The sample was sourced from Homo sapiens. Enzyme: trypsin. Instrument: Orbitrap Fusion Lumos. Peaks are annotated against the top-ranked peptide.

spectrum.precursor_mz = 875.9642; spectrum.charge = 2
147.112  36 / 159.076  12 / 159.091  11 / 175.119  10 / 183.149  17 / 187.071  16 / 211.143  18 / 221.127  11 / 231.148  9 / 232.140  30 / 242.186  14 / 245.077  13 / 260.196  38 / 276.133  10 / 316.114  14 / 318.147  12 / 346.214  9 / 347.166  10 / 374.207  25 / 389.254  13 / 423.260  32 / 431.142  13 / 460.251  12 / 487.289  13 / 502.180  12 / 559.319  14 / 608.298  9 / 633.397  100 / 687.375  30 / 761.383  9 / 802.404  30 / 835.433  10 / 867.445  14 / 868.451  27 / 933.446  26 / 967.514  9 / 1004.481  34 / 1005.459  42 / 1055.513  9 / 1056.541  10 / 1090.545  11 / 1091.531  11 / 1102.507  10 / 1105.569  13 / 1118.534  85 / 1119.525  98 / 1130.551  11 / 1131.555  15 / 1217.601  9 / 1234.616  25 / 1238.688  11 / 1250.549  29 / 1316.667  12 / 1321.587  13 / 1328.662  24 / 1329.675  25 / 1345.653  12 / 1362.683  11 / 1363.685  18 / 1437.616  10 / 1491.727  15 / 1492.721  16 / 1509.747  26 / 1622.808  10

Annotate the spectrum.
y1 +K = 147.112 | y2 +L = 260.196 | y3 +Y = 423.260 | y5 +PL = 633.397 | y9 = 1105.569 | y10 +E = 1234.616 | y11 +Q = 1362.683 | y12 +F = 1509.747 | y13 +L = 1622.808 | b2 +KL = 242.186 | b3 +F = 389.254 | b6 +QED = 761.383 | b8 +DE = 1005.459 | b9 +I = 1118.534 | b10 2+ +P = 608.298 | b11 +L = 1328.662 | b12 +Y = 1491.727 | y10-NH3 = 1217.601 | y11-NH3 = 1345.653 | y12-NH3 = 1492.721 | a9 = 1090.545 | p-NH3 2+ = 867.445 | internal-IP-CO = 183.149 | internal-IP = 211.143 | internal-ED = 245.077 | internal-FQ = 276.133 | internal-PLY = 374.207 | internal-IPLY = 487.289 | b11 M+1 = 1329.675 | y11 M+1 = 1363.685

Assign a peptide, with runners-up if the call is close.
1) KLFQEDDEIPLYLK - high

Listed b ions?
b2, b3, b6, b8, b9, b10, b11 and b12.

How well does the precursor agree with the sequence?
The expected m/z is 875.9667, making the error -2.9 ppm.